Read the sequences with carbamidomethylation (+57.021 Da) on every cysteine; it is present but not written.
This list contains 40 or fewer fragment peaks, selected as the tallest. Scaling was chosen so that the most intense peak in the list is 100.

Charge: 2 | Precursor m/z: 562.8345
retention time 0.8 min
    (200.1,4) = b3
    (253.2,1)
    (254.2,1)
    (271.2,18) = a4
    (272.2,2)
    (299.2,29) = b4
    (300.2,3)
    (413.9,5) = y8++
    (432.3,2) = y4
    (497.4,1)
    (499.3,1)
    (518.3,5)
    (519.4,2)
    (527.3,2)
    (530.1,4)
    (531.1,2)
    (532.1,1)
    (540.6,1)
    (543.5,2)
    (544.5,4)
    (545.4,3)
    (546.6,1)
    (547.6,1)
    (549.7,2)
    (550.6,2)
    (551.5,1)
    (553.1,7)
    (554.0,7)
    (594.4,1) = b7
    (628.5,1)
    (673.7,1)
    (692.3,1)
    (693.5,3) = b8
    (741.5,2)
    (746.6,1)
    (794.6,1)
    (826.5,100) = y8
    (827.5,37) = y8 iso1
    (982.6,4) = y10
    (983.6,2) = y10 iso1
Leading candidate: AAGVPVVVAVN(deam)K (highly likely)
Molecular formula: C51H89N13O15
Mass error: -5.0 ppm
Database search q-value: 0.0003
Precursor neutral mass: 1123.654 Da
Residues the ladder does not order: P5-V7, A9-K12

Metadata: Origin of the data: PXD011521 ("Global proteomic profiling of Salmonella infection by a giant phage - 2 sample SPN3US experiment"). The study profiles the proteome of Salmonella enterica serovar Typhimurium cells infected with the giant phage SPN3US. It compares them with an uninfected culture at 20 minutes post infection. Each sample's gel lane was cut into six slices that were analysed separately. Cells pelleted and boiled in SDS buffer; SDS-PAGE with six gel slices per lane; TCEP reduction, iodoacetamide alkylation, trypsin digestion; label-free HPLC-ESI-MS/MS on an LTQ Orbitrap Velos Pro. For digestion, trypsin was used. The instrument in this experiment was LTQ Orbitrap Velos. MS2 resolution: low (0.5 m/z tolerance).